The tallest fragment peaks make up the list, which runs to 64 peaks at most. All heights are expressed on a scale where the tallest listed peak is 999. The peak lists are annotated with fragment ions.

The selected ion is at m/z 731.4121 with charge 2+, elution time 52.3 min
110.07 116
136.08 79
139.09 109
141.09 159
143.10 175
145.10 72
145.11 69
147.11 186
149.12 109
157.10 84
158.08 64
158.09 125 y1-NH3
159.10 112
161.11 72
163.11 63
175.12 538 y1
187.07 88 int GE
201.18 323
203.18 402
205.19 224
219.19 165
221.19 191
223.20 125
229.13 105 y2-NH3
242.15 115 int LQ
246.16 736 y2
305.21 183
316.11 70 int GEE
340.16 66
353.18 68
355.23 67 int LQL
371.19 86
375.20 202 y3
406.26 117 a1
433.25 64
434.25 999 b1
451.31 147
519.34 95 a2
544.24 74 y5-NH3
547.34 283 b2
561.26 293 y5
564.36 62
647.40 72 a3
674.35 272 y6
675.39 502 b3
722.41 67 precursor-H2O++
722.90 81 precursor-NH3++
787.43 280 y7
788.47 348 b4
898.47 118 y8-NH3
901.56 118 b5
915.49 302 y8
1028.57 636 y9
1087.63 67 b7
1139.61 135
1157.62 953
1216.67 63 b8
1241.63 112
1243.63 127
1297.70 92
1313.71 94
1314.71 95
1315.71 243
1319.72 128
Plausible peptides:
1) (itraq8)-ELQLLGEEAR	very strong, 99%
Modified residues: an iTRAQ 8-plex tag on the N-terminus
Mass error: -3.1 ppm
Explained intensity: 55%
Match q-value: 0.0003
Precursor neutral mass: 1460.810 Da

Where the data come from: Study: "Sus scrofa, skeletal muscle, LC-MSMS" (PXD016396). The sample derives from Sus scrofa domesticus. enzyme=trypsin. Precursors were fragmented using HCD; instrument: Orbitrap Fusion.